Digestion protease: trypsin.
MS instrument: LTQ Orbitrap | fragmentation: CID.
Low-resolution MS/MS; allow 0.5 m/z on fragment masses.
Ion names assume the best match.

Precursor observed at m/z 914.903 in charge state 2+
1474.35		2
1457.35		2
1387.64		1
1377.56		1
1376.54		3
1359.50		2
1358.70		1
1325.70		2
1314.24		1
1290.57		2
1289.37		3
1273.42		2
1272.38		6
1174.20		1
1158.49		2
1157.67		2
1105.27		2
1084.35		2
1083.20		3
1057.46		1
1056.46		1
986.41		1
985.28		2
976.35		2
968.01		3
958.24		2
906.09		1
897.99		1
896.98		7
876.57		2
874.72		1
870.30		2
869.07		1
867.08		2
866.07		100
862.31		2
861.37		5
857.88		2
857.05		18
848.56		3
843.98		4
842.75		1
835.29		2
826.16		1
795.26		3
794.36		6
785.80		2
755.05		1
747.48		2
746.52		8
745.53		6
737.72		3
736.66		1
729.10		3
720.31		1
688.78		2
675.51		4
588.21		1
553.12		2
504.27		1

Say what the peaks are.
| m/z | ion |
|---|---|
| 866.07 | precursor-H3PO4++ |
| 746.52 | y(8)+ |
| 745.53 | y(15)-H3PO4++ |
| 794.36 | y(15)++ |
| 1272.38 | y(12)+ |
| 861.37 | y(9)+ |
| 843.98 | y(16)++ |
| 675.51 | y(7)+ |
| 737.72 | y(14)++ |
| 1083.20 | b(10)+ |
| 1376.54 | y(14)-H3PO4+ |
| 1289.37 | y(13)-H3PO4+ |
| 958.24 | y(10)-H2O+ |
| 985.28 | b(10)-H3PO4+ |
| 1084.35 | b(10)+ isotope |
| 870.30 | b(9)-H3PO4+ |
| 862.31 | y(9)+ isotope |
| 1105.27 | y(11)+ |
| 747.48 | y(8)+ isotope |
| 1273.42 | y(12)+ isotope |
| 1290.57 | y(13)-H3PO4+ isotope |
| 1377.56 | y(14)-H3PO4+ isotope |
| 986.41 | b(10)-H3PO4+ isotope |

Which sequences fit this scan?
AAVLSDS(+79.97)EDDAGNASAKK [0.85] / AAVLS(+79.97)DSEDDAGNASAKK [0.10]

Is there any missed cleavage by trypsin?
Number missed: 1, directly after K17.

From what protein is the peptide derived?
Protein IWS1 homolog (Iws1, Q8C1D8), residues 339 to 356.

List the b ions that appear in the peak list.
b10.